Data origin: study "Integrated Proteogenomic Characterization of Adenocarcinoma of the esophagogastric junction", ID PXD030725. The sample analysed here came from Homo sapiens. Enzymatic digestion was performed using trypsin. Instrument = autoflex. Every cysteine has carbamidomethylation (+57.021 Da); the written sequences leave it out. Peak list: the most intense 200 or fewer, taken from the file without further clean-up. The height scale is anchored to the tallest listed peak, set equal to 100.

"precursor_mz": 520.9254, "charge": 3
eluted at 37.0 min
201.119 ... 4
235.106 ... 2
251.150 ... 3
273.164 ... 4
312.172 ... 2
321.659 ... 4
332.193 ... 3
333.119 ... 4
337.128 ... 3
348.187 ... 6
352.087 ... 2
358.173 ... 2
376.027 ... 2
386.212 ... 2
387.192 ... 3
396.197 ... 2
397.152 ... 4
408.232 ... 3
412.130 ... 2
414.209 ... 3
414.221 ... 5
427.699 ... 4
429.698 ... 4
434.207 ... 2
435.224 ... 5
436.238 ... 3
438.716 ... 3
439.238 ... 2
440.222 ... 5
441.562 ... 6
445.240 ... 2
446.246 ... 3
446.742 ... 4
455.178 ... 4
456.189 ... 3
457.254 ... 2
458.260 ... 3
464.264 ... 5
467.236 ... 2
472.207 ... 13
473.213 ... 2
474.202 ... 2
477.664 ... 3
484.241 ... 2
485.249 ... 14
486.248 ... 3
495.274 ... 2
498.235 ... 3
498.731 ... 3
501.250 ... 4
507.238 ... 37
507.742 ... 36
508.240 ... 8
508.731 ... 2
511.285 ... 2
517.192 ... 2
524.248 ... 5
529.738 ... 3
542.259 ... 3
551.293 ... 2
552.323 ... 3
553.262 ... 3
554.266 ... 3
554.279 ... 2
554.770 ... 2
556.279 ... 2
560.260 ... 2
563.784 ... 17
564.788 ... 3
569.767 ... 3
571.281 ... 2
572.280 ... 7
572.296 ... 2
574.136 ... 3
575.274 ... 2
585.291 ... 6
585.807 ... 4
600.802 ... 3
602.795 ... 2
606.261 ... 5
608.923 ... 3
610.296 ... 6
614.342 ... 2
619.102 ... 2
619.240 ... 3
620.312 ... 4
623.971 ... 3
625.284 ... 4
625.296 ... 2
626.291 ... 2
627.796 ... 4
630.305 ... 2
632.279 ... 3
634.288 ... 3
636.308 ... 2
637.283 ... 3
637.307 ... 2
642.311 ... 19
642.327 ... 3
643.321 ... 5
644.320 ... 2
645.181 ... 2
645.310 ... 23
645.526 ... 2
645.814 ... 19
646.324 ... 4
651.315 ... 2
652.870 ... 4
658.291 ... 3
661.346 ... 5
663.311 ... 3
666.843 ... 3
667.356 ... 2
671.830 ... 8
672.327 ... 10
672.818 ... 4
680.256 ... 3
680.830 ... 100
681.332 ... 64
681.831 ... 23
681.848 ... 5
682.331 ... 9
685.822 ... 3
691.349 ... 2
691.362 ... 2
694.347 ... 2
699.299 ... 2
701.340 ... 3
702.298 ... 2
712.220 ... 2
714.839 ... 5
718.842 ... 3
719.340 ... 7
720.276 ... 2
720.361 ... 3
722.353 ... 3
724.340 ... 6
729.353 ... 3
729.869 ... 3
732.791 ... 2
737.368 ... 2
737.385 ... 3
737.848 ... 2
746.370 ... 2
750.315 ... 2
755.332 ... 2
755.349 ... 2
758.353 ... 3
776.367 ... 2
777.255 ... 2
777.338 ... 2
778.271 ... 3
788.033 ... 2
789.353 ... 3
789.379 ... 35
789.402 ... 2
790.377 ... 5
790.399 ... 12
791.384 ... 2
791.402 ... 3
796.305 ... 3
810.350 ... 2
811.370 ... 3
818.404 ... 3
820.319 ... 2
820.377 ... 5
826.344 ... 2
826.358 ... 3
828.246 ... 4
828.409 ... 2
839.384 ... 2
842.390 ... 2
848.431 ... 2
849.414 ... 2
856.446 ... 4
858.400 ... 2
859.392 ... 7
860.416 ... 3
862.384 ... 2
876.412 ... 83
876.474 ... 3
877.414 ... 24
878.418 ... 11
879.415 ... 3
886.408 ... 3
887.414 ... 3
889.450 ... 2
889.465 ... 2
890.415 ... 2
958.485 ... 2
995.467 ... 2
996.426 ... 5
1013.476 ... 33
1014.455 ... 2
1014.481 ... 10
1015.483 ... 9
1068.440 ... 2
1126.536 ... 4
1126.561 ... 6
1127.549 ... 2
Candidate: SLAYIHSFGICHR, probability 0.99
Modified residues: only the fixed ones; Molecular formula: C70H105N21O18S; Monoisotopic mass: 1559.7667 Da; Bonds covered: 11 of 12; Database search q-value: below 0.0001; Taxon: Homo sapiens; Precursor neutral mass: 1559.754 Da; Order not fixed by the main ion series: H12-R13
Peak annotations: 312.17 [y2]; 472.21 [y3]; 585.29 [y4]; 642.31 [y5]; 321.66 [y5++]; 789.38 [y6]; 876.41 [y7]; 438.72 [y7++]; 1013.48 [y8]; 507.24 [y8++]; 1126.56 [y9]; 563.78 [y9++]; 645.31 [y10++]; 680.83 [y11++]; 737.37 [y12++]; 201.12 [b2]; 435.22 [b4]; 625.30 [b11++]; 455.18 [y3-NH3]; 625.28 [y5-NH3]; 858.40 [y7-H2O]; 859.39 [y7-NH3]; 429.70 [y7-H2O++]; 995.47 [y8-H2O]; 498.24 [y8-H2O++]; 636.31 [y10-H2O++]; 671.83 [y11-H2O++]; 672.33 [y11-NH3++]; 667.36 [b6-H2O]; 958.49 [b9-H2O]; 235.11 [int(AY)]; 251.15 [int(IH)]; 485.25 [int(AYIH)]; 473.21 [y3 iso1]; 507.74 [y8++ iso1]; 508.24 [y8++ iso2]; 626.29 [y5-NH3 iso1]; 645.81 [y10++ iso1]; 681.33 [y11++ iso1]; 681.83 [y11++ iso2]; 682.33 [y11++ iso3]; 790.38 [y6 iso1]; 791.38 [y6 iso2]; 877.41 [y7 iso1]; 878.42 [y7 iso2]; 879.42 [y7 iso3]; 1014.48 [y8 iso1]; 1015.48 [y8 iso2]